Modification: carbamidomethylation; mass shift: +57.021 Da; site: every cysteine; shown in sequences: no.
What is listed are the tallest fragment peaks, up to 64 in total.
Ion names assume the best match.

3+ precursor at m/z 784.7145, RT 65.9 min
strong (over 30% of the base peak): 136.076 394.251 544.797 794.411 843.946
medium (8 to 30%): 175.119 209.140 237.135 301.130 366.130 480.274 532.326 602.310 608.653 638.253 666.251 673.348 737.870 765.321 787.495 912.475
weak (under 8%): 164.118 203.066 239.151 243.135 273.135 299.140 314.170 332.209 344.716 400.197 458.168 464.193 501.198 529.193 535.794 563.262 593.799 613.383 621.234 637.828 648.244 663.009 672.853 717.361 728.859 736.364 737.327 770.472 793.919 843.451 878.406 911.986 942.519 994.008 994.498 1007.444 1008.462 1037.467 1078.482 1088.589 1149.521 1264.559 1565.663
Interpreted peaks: 136.076 -> imm. Y, 175.119 -> y1, 203.066 -> b2, 209.140 -> internal HV-CO, 237.135 -> internal HV, 243.135 -> internal LE, 273.135 -> internal YH-CO, 301.130 -> internal YH, 314.170 -> internal LEA, 344.716 -> y5++, 366.130 -> b3, 394.251 -> y6++, 400.197 -> internal YHV, 464.193 -> internal YYH, 480.274 -> y8++, 501.198 -> a4, 529.193 -> b4, 532.326 -> y4, 535.794 -> y9-H2O++, 544.797 -> y9++, 563.262 -> internal YYHV, 593.799 -> y10-NH3++, 602.310 -> y10++, 637.828 -> y11++, 638.253 -> a5, 648.244 -> b5-H2O, 663.009 -> y17+++, 666.251 -> b5, 673.348 -> y12++, 717.361 -> y18+++, 728.859 -> y13-H2O++, 737.327 -> a6, 737.870 -> y13++, 765.321 -> b6, 770.472 -> y6-NH3, 787.495 -> y6, 794.411 -> y14++, 843.946 -> y15++, 878.406 -> b7, 912.475 -> y16++, 942.519 -> y8-NH3, 994.008 -> y17++, 1007.444 -> b8, 1078.482 -> b9, 1088.589 -> y9, 1149.521 -> b10, 1264.559 -> b11
Best match: SDYYHVLEAAN(deam)EGDVRPFIR
Confidence: 0.99
Mods: deamidation on N11
Formula: C105H154N28O34
Calculated mass: 2351.1182 Da
Precursor error: +1.5 ppm
Share of listed intensity explained: 90%
Protein: Protein adenylyltransferase FICD (FICD, Q9BVA6)

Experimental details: Material from Homo sapiens was analysed. Sample details: method: LC-MS/MS Q Exactive. Enzyme used for proteolysis: trypsin. For these spectra the fragmentation method was HCD.